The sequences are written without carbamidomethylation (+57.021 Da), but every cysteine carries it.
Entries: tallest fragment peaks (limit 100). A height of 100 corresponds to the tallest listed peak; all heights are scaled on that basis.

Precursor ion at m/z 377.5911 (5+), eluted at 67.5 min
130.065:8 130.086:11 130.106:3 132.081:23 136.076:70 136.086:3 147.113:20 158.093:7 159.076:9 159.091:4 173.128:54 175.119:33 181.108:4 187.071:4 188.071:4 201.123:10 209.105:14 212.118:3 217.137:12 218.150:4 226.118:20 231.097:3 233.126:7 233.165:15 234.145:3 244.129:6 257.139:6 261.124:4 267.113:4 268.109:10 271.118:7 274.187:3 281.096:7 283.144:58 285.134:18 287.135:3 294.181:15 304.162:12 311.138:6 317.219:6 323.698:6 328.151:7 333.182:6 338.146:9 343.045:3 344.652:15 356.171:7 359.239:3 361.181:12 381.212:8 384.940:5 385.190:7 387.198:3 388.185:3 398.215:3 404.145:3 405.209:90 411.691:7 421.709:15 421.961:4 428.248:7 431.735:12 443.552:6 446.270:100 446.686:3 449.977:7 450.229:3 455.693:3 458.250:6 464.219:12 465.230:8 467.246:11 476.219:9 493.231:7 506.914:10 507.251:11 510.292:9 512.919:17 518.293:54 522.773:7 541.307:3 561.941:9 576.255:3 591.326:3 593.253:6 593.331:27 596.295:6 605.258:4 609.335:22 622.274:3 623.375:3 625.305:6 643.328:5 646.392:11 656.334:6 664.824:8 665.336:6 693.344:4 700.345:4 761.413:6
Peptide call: SLFHAHEEATDKITER, 0.99
Modifications: none
Precursor mass error: +0.9 ppm
Bonds covered: 13 of 15
From protein: Dedicator of cytokinesis protein 2 (DOCK2, Q92608)
Taxon: Homo sapiens
Measured neutral mass: 1882.919 Da
Stretches of unproven order: S1-L2
Labelled peaks:
158.093  y1-NH3
173.128  a2
175.119  y1
201.123  b2
287.135  y2-NH3
304.162  y2
323.698  y5++
338.146  int. AHE
356.171  int. FHA
381.212  y6++
387.198  y3-H2O
388.185  y3-NH3
405.209  y3
431.735  y7++
443.552  y11+++
458.250  y8-H2O++
476.219  b8++
493.231  int. FHAH
512.919  y13+++
518.293  y4
522.773  y9-H2O++
561.941  y14+++
596.295  y10++
646.392  y5
664.824  y11++
693.344  b6
700.345  y12++
761.413  y6

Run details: Origin (species): Homo sapiens. Sample details: material: peripheral blood mononuclear cell nuclear extract; treatment: none (nuclear proteome); extract: nuclear extract, FASP digest; method: label-free, SAX fractionation; fraction: SAX pH 8. The technique used to fragment the peptides was HCD.